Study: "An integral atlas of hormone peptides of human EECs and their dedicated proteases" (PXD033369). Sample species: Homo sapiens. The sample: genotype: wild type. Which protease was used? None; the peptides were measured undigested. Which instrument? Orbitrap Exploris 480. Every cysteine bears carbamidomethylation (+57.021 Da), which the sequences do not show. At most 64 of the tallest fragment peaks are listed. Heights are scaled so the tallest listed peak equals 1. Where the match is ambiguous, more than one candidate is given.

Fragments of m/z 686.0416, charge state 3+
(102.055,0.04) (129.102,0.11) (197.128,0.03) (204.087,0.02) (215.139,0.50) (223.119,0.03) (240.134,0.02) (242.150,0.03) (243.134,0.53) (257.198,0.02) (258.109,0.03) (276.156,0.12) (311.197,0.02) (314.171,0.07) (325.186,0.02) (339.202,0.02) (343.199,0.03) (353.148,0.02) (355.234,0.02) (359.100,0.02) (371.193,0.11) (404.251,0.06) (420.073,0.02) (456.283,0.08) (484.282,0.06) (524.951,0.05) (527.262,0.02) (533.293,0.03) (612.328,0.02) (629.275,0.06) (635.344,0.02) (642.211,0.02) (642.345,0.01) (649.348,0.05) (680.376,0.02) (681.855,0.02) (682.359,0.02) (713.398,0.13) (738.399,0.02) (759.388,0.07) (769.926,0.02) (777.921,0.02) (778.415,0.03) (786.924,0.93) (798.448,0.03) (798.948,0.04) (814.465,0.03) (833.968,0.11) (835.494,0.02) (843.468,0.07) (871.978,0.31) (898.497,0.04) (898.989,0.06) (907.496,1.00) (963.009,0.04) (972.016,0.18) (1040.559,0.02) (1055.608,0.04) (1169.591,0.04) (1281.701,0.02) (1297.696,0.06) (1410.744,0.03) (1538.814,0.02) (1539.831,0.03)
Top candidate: LEAGLPLQVRGYPEEKKE 0.99
Formula: C92H150N24O29 | Calculated monoisotopic mass: 2055.1001 Da | Error: +1.4 ppm | Intensity explained: 79% | Cleavages seen: 11 of 17 | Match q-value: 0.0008 | Species: Homo sapiens
Fragment ions: immonium E at 102.055, a(2) at 215.139, internal-LQ at 242.150, b(2) at 243.134, internal-KK at 257.198, internal-EAG at 258.109, y(2) at 276.156, b(3) at 314.171, internal-PLQ at 339.202, a(4) at 343.199, b(4) at 371.193, y(3) at 404.251, a(5) at 456.283, b(5) at 484.282, y(4) at 533.293, y(11)²⁺ at 681.855, y(11)²⁺+i at 682.359, y(12)²⁺ at 738.399, y(6) at 759.388, y(13)-H2O²⁺ at 777.921, y(13)-NH3²⁺ at 778.415, y(13)²⁺ at 786.924, y(14)²⁺ at 843.468, y(15)²⁺ at 871.978, y(16)-H2O²⁺ at 898.497, y(16)-NH3²⁺ at 898.989, y(16)²⁺ at 907.496, y(17)-H2O²⁺ at 963.009, y(17)²⁺ at 972.016